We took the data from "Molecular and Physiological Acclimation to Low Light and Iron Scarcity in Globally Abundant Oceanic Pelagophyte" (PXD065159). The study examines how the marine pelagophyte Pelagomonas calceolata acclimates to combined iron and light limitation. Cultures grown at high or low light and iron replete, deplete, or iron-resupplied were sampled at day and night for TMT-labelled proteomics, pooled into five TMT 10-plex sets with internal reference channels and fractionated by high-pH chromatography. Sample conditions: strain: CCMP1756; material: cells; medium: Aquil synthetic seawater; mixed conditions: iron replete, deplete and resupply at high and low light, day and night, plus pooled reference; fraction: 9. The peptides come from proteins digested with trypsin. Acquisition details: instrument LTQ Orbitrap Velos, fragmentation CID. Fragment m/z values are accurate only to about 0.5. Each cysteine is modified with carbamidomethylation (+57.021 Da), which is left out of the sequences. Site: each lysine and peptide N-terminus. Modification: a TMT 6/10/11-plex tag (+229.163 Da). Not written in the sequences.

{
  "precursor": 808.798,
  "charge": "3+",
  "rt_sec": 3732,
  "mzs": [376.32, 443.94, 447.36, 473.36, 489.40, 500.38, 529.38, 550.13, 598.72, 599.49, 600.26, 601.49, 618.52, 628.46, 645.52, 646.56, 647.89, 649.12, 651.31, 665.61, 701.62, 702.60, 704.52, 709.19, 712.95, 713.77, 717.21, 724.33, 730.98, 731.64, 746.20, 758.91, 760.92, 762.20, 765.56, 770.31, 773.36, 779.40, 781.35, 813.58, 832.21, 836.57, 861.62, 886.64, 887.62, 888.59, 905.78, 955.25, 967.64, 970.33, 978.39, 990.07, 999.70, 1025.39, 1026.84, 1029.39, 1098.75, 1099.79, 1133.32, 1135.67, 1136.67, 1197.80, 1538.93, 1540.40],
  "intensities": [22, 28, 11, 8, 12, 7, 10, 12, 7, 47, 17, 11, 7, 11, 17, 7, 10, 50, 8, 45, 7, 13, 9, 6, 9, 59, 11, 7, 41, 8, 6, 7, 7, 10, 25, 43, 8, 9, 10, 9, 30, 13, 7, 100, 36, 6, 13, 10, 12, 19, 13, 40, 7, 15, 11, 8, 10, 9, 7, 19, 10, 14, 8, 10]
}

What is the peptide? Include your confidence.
{"DAIVGQLDGVVELPSGPTAK": "99%"}

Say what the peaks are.
376.32 [y1+]; 443.94 [y7++]; 447.36 [y2+]; 500.38 [y8++]; 529.38 [b3+]; 550.13 [b9++]; 599.49 [b10++]; 628.46 [b4+]; 645.52 [y4+]; 646.56 [y4+ 13C]; 649.12 [b11++]; 702.60 [y5+]; 704.52 [b12-H2O++]; 713.77 [b12++]; 760.92 [b13-H2O++]; 770.31 [b13++]; 813.58 [b6+]; 861.62 [y15-H2O++]; 886.64 [y7+]; 887.62 [y7+ 13C]; 999.70 [y8+]; 1025.39 [b19++]; 1098.75 [b9+]; 1099.79 [b9+ 13C]; 1197.80 [b10+]; 1538.93 [b13+]